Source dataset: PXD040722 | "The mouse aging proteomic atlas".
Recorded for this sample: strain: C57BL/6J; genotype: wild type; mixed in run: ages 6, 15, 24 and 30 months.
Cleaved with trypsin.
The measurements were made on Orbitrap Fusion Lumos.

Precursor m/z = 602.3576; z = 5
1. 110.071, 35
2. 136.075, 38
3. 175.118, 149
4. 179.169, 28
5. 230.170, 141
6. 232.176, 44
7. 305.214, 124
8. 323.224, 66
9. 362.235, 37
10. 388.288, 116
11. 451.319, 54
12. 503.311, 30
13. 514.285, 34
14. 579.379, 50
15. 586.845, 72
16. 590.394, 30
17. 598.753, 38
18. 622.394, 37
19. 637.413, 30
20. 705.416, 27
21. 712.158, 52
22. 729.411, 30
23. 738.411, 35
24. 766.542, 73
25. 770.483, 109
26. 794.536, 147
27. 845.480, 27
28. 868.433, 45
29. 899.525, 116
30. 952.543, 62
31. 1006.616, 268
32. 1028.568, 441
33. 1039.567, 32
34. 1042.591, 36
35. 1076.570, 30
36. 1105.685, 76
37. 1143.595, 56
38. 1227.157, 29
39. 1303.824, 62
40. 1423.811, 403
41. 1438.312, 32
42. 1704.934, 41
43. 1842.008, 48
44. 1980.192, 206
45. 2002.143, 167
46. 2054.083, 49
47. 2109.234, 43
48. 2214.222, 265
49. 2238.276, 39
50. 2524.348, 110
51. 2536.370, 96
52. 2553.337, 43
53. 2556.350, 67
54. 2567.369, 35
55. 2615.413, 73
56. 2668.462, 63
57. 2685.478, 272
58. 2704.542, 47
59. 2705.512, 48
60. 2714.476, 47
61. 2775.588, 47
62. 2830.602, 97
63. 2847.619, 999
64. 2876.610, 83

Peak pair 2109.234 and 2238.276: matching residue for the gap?
Gap: 129.042 | Match: glutamate (E) | Residue mass: 129.043

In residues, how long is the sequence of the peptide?
Its length is 15 residues.

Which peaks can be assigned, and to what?
y5 (1028.568), b4 (1006.616), y13 (2214.222), b10 (1980.192), y11 (2002.143), y1 (175.118), b2 (794.536), intact tag (305.214), y4 (899.525), y3 (770.483), b5 (1105.685), a2 (766.542), b7 (1303.824), y6 (1143.595), b8^3 (579.379), b11 (2109.234), y8 (1704.934), b12 (2238.276), precursor-H2O^5 (598.753), imm(Y) (136.075), b1 (362.235), b9^3 (622.394), y2-NH3 (590.394)

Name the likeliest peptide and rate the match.
  (+304.21)-GK(+304.21)PDVVVK(+304.21)EDEEYK(+304.21)R (99%)

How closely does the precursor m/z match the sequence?
Theoretical m/z 602.3572; mass error +0.7 ppm.

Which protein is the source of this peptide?
Acetyl-CoA acetyltransferase, mitochondrial (Acat1, Q8QZT1), residues 241 to 255.

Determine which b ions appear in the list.
b1, b2, b4, b5, b7, b8, b9, b10, b11 and b12.

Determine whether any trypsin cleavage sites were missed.
The peptide has 2, after K8 and K14.